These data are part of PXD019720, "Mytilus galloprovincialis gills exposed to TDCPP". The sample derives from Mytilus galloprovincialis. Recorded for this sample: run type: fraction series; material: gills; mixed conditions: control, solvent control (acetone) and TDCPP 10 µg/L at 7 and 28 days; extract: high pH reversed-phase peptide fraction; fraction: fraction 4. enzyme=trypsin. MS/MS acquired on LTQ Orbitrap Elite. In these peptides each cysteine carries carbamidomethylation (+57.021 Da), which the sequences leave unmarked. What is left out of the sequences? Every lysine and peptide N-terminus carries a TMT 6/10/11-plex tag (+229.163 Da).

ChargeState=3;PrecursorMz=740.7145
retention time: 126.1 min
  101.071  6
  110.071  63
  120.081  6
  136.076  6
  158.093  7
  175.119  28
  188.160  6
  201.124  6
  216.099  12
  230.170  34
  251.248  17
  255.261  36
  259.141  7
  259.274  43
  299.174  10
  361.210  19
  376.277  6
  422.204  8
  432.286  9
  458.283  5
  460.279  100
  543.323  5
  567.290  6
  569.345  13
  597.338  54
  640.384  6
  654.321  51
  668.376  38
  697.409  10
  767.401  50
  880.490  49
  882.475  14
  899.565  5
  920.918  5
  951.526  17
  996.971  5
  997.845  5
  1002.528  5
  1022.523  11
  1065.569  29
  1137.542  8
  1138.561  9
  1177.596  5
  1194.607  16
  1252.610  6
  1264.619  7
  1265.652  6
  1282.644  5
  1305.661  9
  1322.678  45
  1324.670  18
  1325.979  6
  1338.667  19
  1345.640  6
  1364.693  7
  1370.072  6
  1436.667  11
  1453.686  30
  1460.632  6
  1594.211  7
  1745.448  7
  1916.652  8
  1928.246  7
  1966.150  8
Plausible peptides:
1) MVHAVDGSENALLSQYTR: firm
PTMs: only the fixed ones
Elemental formula: C92[13C]4H155N26[15N]O31S
Error: +0.4 ppm
Explained intensity: 68%
Bond coverage: 14 of 17
Source protein: Kynurenine---oxoglutarate transaminase / cysteine-S-conjugate beta-lyase / glutamine (MGAL_10B066677, A0A8B6CIR3)
Organism: Mytilus galloprovincialis
Measured neutral mass: 2219.122 Da
Order not fixed by the main ion series: G7-S8, Q15-T17
Peak identities: {"imm(Q)": 101.071, "imm(H)": 110.071, "imm(Y)": 136.076, "y1-NH3": 158.093, "y1": 175.119, "int LS": 201.124, "int SQ": 216.099, "tag ion": 230.170, "y2-NH3": 259.141, "b3++": 299.174, "b1": 361.210, "y3-NH3": 422.204, "a2": 432.286, "b2": 460.279, "y4": 567.290, "a3": 569.345, "b3": 597.338, "a4": 640.384, "y5": 654.321, "b4": 668.376, "y6": 767.401, "y7": 880.490, "b6": 882.475, "y8": 951.526, "y9": 1065.569, "y10-NH3": 1177.596, "y10": 1194.607, "y11-NH3": 1264.619, "y12": 1338.667, "y13-NH3": 1436.667, "y13": 1453.686}